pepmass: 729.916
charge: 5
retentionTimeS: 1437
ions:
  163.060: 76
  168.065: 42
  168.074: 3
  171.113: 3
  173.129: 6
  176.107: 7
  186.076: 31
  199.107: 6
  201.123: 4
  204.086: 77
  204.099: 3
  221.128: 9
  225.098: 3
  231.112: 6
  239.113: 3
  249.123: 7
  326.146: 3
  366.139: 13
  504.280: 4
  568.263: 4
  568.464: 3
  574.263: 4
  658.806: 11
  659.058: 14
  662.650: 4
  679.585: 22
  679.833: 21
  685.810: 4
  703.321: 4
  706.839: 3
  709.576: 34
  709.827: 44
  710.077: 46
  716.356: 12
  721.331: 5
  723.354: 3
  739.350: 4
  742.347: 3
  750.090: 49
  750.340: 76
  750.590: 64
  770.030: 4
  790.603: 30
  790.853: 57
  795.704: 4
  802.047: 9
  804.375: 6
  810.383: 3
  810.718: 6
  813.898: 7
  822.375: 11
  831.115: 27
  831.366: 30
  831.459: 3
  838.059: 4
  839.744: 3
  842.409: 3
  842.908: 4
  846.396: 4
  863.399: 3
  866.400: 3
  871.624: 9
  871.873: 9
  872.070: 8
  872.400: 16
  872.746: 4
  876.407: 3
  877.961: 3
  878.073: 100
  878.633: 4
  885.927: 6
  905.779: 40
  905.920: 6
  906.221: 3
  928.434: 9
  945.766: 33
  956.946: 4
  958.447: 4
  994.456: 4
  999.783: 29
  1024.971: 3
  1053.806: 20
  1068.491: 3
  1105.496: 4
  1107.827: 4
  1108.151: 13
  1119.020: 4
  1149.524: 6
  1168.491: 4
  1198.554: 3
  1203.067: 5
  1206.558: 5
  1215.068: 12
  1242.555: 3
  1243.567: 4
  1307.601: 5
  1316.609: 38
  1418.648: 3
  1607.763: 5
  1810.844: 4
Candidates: {"FTFTSHTPGEHQIC[Carbamidomethyl]LHSN[Glycan:HexNAc2Hex5]STK": "90%"}
Share of listed intensity explained: 71%
Bond coverage: 7 of 20
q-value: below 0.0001
Observed mass: 3644.544 Da
Order not shown by the fragments: F1-T2, F3-H6, P8-E10, C14-K21
Peak labels:
878.073: Y1^3
204.086: oxonium HexNAc
750.340: Y3^4 iso1
750.590: Y3^4 iso2
790.853: Y4^4 iso1
750.090: Y3^4
710.077: Y2^4 iso2
709.827: Y2^4 iso1
168.065: oxonium HexNAc-2H2O
1316.609: Y1^2
709.576: Y2^4
945.766: Y2^3
186.076: oxonium HexNAc-H2O
831.366: Y5^4 iso1
790.603: Y4^4
999.783: Y3^3
831.115: Y5^4
1053.806: Y4^3
659.058: Y1^4 iso1
366.139: oxonium HexHexNAc
1108.151: Y5^3 iso1
1215.068: Y0^2
822.375: b7
658.806: Y1^4
221.128: a2
928.434: y8-H2O
249.123: b2
199.107: internal-TP
231.112: b2-H2O
810.718: Y0^3 iso1
1607.763: y14
721.331: b6
1107.827: Y5^3
703.321: b6-H2O
685.810: b12^2
1105.496: b10
958.447: b9-H2O
846.396: y15-NH3^2
171.113: internal-TP-CO
326.146: internal-TSH
225.098: internal-SH
742.347: b13^2
239.113: internal-HT
1242.555: b11
810.383: Y0^3

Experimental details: Proteins were subjected to digestion with trypsin. The technique used to fragment the peptides was HCD.